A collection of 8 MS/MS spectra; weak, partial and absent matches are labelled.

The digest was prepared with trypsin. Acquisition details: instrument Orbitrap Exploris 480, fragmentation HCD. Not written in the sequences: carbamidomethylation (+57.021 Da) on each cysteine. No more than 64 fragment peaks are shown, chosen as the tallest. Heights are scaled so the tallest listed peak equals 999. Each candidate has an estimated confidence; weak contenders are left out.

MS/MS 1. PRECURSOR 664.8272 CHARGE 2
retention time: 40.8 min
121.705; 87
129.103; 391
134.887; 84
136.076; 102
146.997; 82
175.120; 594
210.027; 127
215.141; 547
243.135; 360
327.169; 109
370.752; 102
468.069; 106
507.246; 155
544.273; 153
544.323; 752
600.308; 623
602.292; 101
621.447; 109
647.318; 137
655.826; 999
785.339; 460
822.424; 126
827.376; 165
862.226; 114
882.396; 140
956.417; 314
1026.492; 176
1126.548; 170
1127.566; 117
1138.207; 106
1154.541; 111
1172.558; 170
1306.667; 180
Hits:
* ELLEYDLQQR plus a sodium ion in place of a proton (+21.982 Da), site not determined: probable
Annotation:
| m/z | ion |
|---|---|
| 136.076 | Imm-Y |
| 175.120 | y1 |
| 215.141 | a2 |
| 243.135 | b2 |
| 507.246 | b4 |
| 544.323 | y4 |
| 600.308 | y9(2+) |
| 655.826 | parent-H2O(2+) |
| 785.339 | b6 |
| 956.417 | y7-NH3 |
| 1126.548 | a9 |
| 1154.541 | b9 |

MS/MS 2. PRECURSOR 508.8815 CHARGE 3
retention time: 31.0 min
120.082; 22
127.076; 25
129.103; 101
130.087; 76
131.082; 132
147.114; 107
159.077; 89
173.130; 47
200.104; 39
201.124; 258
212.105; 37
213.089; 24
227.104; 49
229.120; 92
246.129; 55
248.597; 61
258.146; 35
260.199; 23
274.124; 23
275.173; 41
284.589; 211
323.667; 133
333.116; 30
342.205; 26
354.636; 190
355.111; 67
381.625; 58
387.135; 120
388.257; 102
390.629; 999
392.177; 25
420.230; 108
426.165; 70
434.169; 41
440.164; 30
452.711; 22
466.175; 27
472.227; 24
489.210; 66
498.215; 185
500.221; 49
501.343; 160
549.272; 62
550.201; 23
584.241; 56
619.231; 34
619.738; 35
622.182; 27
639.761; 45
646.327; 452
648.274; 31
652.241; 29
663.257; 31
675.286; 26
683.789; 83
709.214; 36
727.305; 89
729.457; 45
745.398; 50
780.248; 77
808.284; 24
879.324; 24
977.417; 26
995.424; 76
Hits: not identified

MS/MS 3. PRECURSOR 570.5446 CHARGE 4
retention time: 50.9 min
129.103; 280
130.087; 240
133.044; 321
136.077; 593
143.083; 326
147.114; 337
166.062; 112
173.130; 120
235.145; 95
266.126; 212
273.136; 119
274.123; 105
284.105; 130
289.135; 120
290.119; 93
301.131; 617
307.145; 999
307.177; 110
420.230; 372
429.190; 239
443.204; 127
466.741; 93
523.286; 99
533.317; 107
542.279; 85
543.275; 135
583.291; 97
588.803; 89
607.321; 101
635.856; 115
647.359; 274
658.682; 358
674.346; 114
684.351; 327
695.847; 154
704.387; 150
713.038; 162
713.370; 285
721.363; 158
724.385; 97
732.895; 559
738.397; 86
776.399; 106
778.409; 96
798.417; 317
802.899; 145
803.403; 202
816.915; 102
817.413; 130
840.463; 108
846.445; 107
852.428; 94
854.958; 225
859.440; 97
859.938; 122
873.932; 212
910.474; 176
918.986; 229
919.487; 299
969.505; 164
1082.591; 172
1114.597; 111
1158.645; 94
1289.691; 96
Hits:
* (+43.01)-VYHQLMGHRPQLENLLCK: probable
Modified residues: carbamylation on the N-terminus
Chemical formula: C99H159N31O27S2
Annotation:
| m/z | ion |
|---|---|
| 129.103 | y1-H2O |
| 130.087 | y1-NH3 |
| 133.044 | Imm-C(cam) |
| 136.077 | Imm-Y |
| 143.083 | b1 |
| 147.114 | y1 |
| 266.126 | internal HQ |
| 273.136 | internal YH-CO |
| 274.123 | internal LC |
| 289.135 | y2-H2O |
| 290.119 | y2-NH3 |
| 301.131 | internal YH |
| 307.145 | y2 |
| 420.230 | y3 |
| 429.190 | internal YHQ |
| 443.204 | b3 |
| 533.317 | y4 |
| 542.279 | internal YHQL |
| 583.291 | b9(2+) |
| 635.856 | y10(2+) |
| 647.359 | y5 |
| 658.682 | y16(3+) |
| 684.351 | b5 |
| 695.847 | b11(2+) |
| 704.387 | y11(2+) |
| 713.038 | y17(3+) |
| 713.370 | y17(3+)+i |
| 724.385 | y12-NH3(2+) |
| 732.895 | y12(2+) |
| 776.399 | y6 |
| 798.417 | y13(2+) |
| 816.915 | b13(2+) |
| 817.413 | b13(2+)+i |
| 846.445 | y14-NH3(2+) |
| 854.958 | y14(2+) |
| 873.932 | b14(2+) |
| 910.474 | y15-NH3(2+) |
| 918.986 | y15(2+) |
| 919.487 | y15(2+)+i |
| 1114.597 | y9 |

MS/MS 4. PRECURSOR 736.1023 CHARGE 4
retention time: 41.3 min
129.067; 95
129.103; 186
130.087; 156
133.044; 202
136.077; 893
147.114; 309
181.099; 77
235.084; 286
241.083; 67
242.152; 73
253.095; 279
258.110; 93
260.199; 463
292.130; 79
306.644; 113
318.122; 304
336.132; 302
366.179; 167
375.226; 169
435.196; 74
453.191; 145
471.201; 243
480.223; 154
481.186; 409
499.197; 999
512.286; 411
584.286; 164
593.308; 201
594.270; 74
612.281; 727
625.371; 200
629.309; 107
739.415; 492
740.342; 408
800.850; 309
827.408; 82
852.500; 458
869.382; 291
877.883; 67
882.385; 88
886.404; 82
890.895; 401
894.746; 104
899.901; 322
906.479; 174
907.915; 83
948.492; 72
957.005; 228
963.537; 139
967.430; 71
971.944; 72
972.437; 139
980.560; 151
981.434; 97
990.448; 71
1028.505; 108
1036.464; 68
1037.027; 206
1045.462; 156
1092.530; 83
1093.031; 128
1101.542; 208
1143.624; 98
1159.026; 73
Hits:
* HN(-17.03)TYLQECTGQREPTYQLNIHDIK: favoured
Annotation:
| m/z | ion |
|---|---|
| 129.103 | y1-H2O |
| 130.087 | y1-NH3 |
| 133.044 | Imm-C(cam) |
| 136.077 | Imm-Y |
| 147.114 | y1 |
| 235.084 | b2 |
| 242.152 | internal LQ |
| 253.095 | internal HD |
| 258.110 | internal QE |
| 260.199 | y2 |
| 292.130 | internal YQ |
| 306.644 | b5(2+) |
| 318.122 | b3-H2O |
| 336.132 | b3 |
| 366.179 | internal IHD |
| 375.226 | y3 |
| 435.196 | b7(2+) |
| 471.201 | a4 |
| 480.223 | internal NIHD |
| 481.186 | b4-H2O |
| 499.197 | b4 |
| 512.286 | y4 |
| 584.286 | a5 |
| 594.270 | b5-H2O |
| 612.281 | b5 |
| 625.371 | y5 |
| 739.415 | y6 |
| 740.342 | b6 |
| 800.850 | b13(2+) |
| 852.500 | y7 |
| 869.382 | b7 |
| 890.895 | b15-H2O(2+) |
| 894.746 | b22(3+) |
| 899.901 | b15(2+) |
| 906.479 | y15(2+) |
| 948.492 | y16-NH3(2+) |
| 957.005 | y16(2+) |
| 963.537 | y8-NH3 |
| 980.560 | y8 |
| 981.434 | b16(2+) |
| 1028.505 | y17-NH3(2+) |
| 1036.464 | b17-H2O(2+) |
| 1037.027 | y17(2+) |
| 1045.462 | b17(2+) |
| 1092.530 | y18-H2O(2+) |
| 1093.031 | y18-NH3(2+) |
| 1101.542 | y18(2+) |
| 1143.624 | y9 |
| 1159.026 | b19(2+) |

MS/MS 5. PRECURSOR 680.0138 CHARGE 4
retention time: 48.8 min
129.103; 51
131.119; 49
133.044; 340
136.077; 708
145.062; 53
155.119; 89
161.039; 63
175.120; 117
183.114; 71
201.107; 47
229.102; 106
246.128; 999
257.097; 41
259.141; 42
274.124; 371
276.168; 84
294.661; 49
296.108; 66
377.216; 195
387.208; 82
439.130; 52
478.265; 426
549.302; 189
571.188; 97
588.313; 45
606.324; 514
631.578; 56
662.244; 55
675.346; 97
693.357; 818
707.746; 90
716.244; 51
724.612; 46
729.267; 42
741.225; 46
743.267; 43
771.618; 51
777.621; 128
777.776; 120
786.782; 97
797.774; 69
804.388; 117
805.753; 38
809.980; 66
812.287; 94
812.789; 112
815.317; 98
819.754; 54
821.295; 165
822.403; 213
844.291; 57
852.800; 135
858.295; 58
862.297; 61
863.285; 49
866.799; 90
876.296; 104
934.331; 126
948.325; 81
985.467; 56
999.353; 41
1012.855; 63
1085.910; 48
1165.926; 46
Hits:
* CLICYDYDLCASCYESGATTTR plus a calcium ion in place of two protons (+37.947 Da), site not determined: probable
Annotation:
| m/z | ion |
|---|---|
| 133.044 | a1 |
| 136.077 | Imm-Y |
| 145.062 | internal SG |
| 175.120 | y1 |
| 246.128 | a2 |
| 259.141 | y2-NH3 |
| 274.124 | b2 |
| 276.168 | y2 |
| 294.661 | y6-H2O(2+) |
| 377.216 | y3 |
| 387.208 | b3 |
| 478.265 | y4 |
| 549.302 | y5 |
| 588.313 | y6-H2O |
| 606.324 | y6 |
| 675.346 | y7-H2O |
| 693.357 | y7 |
| 804.388 | y8-H2O |
| 822.403 | y8 |
| 863.285 | b6 |
| 985.467 | y9 |
| 1085.910 | y18(2+) |
| 1165.926 | y19(2+) |

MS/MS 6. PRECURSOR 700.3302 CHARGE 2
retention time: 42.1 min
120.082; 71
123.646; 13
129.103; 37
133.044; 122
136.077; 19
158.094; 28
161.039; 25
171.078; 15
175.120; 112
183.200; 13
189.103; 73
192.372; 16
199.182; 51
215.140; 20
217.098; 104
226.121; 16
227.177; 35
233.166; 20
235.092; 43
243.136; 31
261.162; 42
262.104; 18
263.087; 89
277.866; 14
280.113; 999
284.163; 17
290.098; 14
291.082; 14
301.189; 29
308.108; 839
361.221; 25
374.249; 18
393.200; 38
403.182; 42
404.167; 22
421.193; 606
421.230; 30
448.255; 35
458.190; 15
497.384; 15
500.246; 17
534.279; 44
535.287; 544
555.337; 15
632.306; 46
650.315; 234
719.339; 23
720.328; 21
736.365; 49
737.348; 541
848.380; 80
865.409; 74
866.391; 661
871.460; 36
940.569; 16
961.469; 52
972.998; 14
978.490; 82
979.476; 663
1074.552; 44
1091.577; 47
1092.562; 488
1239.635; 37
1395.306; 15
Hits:
* CFLLESN(+0.98)SSSVR: secure
Modified residues: deamidation on N7
Chemical formula: C58H94N16O22S
Annotation:
| m/z | ion |
|---|---|
| 120.082 | Imm-F |
| 133.044 | a1 |
| 158.094 | y1-NH3 |
| 175.120 | y1 |
| 199.182 | internal LL-CO |
| 215.140 | internal LE-CO |
| 227.177 | internal LL |
| 233.166 | internal FL-CO |
| 243.136 | internal LE |
| 261.162 | internal FL |
| 262.104 | internal SSS |
| 280.113 | a2 |
| 290.098 | b2-H2O |
| 308.108 | b2 |
| 361.221 | y3 |
| 374.249 | internal FLL |
| 393.200 | a3 |
| 403.182 | b3-H2O |
| 421.193 | b3 |
| 448.255 | y4 |
| 534.279 | b4 |
| 535.287 | y5 |
| 632.306 | y6-H2O |
| 650.315 | y6 |
| 719.339 | y7-H2O |
| 720.328 | y7-NH3 |
| 737.348 | y7 |
| 848.380 | y8-H2O |
| 866.391 | y8 |
| 961.469 | y9-H2O |
| 979.476 | y9 |
| 1074.552 | y10-H2O |
| 1092.562 | y10 |
| 1239.635 | y11 |

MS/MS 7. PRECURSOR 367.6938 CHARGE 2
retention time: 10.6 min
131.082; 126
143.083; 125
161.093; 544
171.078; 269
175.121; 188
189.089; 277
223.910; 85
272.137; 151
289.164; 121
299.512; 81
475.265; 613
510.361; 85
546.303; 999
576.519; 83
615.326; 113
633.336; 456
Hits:
* TSASVNR: secure
Modified residues: none
Chemical formula: C28H51N11O12
Specificity: one end was not made by the enzyme
Annotation:
| m/z | ion |
|---|---|
| 161.093 | a2 |
| 171.078 | b2-H2O |
| 175.121 | y1 |
| 189.089 | b2 |
| 272.137 | y2-NH3 |
| 289.164 | y2 |
| 475.265 | y4 |
| 546.303 | y5 |
| 615.326 | y6-H2O |
| 633.336 | y6 |

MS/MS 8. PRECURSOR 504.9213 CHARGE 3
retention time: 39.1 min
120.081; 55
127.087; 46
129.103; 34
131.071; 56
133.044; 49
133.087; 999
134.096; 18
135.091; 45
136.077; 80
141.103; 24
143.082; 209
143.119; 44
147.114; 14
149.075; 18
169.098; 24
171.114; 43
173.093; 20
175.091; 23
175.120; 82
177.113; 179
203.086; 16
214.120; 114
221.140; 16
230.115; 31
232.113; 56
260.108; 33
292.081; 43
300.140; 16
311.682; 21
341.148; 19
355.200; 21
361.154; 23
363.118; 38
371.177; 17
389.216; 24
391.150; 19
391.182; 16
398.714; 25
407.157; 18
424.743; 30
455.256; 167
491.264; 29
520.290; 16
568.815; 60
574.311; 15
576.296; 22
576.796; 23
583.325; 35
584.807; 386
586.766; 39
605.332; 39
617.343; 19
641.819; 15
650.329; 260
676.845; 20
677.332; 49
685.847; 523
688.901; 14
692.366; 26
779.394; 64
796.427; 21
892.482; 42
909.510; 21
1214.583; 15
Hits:
* (+43.01)-VAMCVLSSPHGRR: probable
Modified residues: carbamylation on the N-terminus
Chemical formula: C61H105N23O18S2
Annotation:
| m/z | ion |
|---|---|
| 133.044 | Imm-C(cam) |
| 143.082 | b1 |
| 175.091 | internal AM-CO |
| 175.120 | y1 |
| 203.086 | internal AM |
| 214.120 | b2 |
| 232.113 | internal CV-CO |
| 260.108 | internal CV |
| 292.081 | internal MC |
| 311.682 | y5(2+) |
| 355.200 | y6(2+) |
| 363.118 | internal AMC |
| 391.150 | internal MCV |
| 398.714 | y7(2+) |
| 455.256 | y8(2+) |
| 576.296 | y10-NH3(2+) |
| 576.796 | y10-NH3(2+)+i |
| 584.807 | y10(2+) |
| 605.332 | y5-NH3 |
| 641.819 | y11-NH3(2+) |
| 650.329 | y11(2+) |
| 676.845 | y12-H2O(2+) |
| 677.332 | y12-NH3(2+) |
| 685.847 | y12(2+) |
| 692.366 | y6-NH3 |
| 779.394 | y7-NH3 |
| 796.427 | y7 |
| 892.482 | y8-NH3 |
| 909.510 | y8 |